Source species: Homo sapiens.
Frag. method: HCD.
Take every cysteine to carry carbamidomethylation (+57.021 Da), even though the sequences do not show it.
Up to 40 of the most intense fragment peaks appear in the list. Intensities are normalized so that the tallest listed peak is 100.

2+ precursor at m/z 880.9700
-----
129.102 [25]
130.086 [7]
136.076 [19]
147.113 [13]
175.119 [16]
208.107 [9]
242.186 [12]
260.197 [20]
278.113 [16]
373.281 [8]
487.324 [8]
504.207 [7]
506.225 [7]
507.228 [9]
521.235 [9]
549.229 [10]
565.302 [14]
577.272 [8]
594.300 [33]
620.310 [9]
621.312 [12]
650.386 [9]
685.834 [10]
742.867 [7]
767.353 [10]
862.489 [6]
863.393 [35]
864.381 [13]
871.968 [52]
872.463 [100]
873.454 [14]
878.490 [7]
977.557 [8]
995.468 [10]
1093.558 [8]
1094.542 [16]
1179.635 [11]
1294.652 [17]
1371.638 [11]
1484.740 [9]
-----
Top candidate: QPLKDSDVEVYNIIK
Confidence: very likely, 90%
Modifications: none | Calculated monoisotopic mass: 1759.9356 Da | Matched intensity: 71% | Backbone bonds with an ion: 9 of 14 | Order not fixed by the main ion series: Q1-K4, S6-D7, E9-V10
Ion assignments: 129.102 (y1-H2O) | 130.086 (y1-NH3) | 136.076 (Imm-Y) | 147.113 (y1) | 208.107 (b2-H2O) | 242.186 (y2-H2O) | 260.197 (y2) | 278.113 (internal-YN) | 373.281 (y3) | 487.324 (y4) | 506.225 (internal-EVYN) | 565.302 (b5-NH3) | 650.386 (y5) | 685.834 (b12-H2O++) | 742.867 (b13-NH3++) | 767.353 (b7-NH3) | 871.968 (precursor-H2O++) | 872.463 (precursor-NH3++) | 878.490 (y7) | 977.557 (y8) | 995.468 (b9-NH3) | 1093.558 (b10-H2O) | 1094.542 (b10-NH3) | 1179.635 (y10) | 1294.652 (y11) | 1371.638 (b12-NH3) | 1484.740 (b13-NH3)